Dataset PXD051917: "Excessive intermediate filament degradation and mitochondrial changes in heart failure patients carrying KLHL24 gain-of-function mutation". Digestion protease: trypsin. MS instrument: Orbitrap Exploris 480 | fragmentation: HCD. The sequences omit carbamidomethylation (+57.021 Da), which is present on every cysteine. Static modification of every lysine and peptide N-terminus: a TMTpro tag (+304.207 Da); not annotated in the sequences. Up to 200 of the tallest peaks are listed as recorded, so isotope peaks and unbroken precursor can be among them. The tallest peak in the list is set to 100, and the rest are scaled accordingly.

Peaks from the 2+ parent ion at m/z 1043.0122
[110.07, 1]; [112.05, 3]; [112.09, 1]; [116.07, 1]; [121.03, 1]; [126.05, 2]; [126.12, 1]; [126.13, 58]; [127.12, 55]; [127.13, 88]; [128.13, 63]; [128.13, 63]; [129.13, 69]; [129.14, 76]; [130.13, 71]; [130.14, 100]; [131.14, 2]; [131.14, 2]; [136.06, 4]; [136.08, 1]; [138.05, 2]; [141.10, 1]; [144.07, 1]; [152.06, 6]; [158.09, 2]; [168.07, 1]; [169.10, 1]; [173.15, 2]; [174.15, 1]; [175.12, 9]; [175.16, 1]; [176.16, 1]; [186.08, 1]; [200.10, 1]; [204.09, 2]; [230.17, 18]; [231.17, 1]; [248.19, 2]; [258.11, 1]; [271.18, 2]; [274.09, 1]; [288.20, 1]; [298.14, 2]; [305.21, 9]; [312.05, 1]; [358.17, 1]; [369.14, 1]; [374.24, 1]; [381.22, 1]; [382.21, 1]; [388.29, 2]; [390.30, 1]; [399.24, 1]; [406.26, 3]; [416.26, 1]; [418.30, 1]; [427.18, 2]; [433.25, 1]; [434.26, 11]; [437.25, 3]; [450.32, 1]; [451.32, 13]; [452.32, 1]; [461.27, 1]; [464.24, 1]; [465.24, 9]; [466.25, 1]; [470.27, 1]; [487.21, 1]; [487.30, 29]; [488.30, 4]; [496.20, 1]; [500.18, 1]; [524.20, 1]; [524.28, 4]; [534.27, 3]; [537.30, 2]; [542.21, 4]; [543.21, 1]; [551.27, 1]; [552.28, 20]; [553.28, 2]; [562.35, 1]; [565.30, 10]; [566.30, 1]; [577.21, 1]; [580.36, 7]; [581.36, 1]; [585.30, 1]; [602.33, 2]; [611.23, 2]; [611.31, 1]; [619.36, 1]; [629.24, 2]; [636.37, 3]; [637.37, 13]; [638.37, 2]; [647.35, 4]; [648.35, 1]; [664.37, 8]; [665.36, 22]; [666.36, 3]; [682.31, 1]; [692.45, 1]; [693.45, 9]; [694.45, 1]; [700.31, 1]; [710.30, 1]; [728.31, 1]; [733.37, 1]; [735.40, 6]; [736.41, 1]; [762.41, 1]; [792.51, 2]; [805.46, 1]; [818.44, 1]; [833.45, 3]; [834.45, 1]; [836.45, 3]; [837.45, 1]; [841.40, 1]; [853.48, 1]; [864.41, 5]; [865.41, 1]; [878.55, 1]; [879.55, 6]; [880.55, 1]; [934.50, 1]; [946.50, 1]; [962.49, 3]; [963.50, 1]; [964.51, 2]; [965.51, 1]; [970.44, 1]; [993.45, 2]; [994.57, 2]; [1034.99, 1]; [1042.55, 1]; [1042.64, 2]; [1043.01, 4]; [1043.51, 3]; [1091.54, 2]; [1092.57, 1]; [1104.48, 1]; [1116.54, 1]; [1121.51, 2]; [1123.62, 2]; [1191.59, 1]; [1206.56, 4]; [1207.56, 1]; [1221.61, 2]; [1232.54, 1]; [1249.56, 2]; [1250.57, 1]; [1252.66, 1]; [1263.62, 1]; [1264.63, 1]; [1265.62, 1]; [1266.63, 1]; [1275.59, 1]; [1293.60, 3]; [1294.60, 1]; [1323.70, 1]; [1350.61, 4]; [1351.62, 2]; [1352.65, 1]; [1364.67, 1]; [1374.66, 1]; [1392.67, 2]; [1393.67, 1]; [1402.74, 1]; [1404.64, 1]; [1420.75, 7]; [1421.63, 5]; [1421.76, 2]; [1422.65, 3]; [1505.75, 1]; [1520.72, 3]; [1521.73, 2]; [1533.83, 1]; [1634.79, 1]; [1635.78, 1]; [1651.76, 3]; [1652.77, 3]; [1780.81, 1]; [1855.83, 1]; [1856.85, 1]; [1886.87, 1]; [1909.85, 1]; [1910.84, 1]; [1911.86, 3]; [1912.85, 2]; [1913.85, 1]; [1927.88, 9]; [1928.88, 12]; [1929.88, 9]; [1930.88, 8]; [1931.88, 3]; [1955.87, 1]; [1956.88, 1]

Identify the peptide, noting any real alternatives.
  EMVATQQEMMDAQLR (firm)

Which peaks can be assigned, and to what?
Imm-R-NH3	112.09
reporter ion	126.12
reporter ion	126.13
reporter ion	127.12
reporter ion	127.13
reporter ion	128.13
reporter ion	128.13
reporter ion	129.13
reporter ion	129.14
reporter ion	130.13
reporter ion	130.14
reporter ion	131.14
reporter ion	131.14
y1-NH3	158.09
y1	175.12
y2-NH3	271.18
y2	288.20
intact tag	305.21
TQQ internal	358.17
y3-NH3	399.24
a1	406.26
y3	416.26
b1	434.26
y4-NH3	470.27
TQQE internal	487.21
y4	487.30
y4 iso1	488.30
a2	537.30
b2	565.30
b2 iso1	566.30
y5-NH3	585.30
y5	602.33
a3	636.37
b3	664.37
y6	733.37
b4	735.40
b4 iso1	736.41
b5-H2O	818.44
b5	836.45
b5 iso1	837.45
y7	864.41
y7 iso1	865.41
b6-H2O	946.50
b6	964.51
b6 iso1	965.51
y8	993.45
precursor++	1043.01
precursor++ iso1	1043.51
b7	1092.57
y9-NH3	1104.48
y9	1121.51
b8	1221.61
y10-NH3	1232.54
y10	1249.56
y10 iso1	1250.57
y11	1350.61
y11 iso1	1351.62
b9	1352.65
y13	1520.72
y13 iso1	1521.73
y14	1651.76
y14 iso1	1652.77
Probable second peptide in the scan: CSLPAEEDSVLEK/2 at m/z 1043.06, with y1 451.32, b2 552.28, y2 580.36, b3 665.36, y3 693.45, b4 762.41, y4 792.51, b5 833.45, y5 879.55, b6 962.49, y6 994.57, b7 1091.54, y7 1123.62, b8 1206.56, y8 1252.66, b9 1293.60, y9 1323.70, b10 1392.67, y10 1420.75, b11 1505.75, y11 1533.83, b12 1634.79